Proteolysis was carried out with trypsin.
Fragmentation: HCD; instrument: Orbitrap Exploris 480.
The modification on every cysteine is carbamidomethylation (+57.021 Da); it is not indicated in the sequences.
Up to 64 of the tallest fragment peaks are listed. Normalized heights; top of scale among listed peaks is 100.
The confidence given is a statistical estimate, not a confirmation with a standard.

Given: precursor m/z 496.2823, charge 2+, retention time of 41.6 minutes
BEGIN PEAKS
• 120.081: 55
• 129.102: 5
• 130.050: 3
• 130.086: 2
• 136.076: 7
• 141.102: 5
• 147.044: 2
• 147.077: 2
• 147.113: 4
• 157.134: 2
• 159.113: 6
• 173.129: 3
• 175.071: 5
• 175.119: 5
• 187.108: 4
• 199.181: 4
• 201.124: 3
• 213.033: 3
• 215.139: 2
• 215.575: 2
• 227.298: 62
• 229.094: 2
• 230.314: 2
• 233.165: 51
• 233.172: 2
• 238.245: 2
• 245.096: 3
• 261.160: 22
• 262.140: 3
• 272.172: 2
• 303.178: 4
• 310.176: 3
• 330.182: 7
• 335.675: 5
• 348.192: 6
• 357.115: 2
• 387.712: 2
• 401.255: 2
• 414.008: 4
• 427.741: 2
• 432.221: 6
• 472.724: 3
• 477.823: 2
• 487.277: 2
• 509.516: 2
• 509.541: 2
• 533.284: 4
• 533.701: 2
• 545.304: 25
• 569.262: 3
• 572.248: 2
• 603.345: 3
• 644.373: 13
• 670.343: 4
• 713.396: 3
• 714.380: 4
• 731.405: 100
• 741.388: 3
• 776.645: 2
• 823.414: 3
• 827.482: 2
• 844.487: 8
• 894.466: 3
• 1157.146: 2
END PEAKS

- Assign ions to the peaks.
  - 147.077: y1
- 303.178: y2
- 432.221: y3
- 545.304: y4
- 644.373: y5
- 731.405: y6
- 844.487: y7
- 261.160: b2
- 348.192: b3
- 130.050: y1-NH3
- 713.396: y6-H2O
- 714.380: y6-NH3
- 330.182: b3-H2O
- 827.482: b7-H2O
- 233.165: a2
- 487.277: prec-H2O++
- 159.113: int. SV-CO
- 173.129: int. LS-CO
- 187.108: int. SV
- 201.124: int. LS
- 120.081: imm(F)

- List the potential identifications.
  FLSVLERQ
How sure: confident

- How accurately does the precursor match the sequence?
  Theoretical m/z = 496.2822, thus error = +0.2 ppm.

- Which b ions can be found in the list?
  b2 and b3.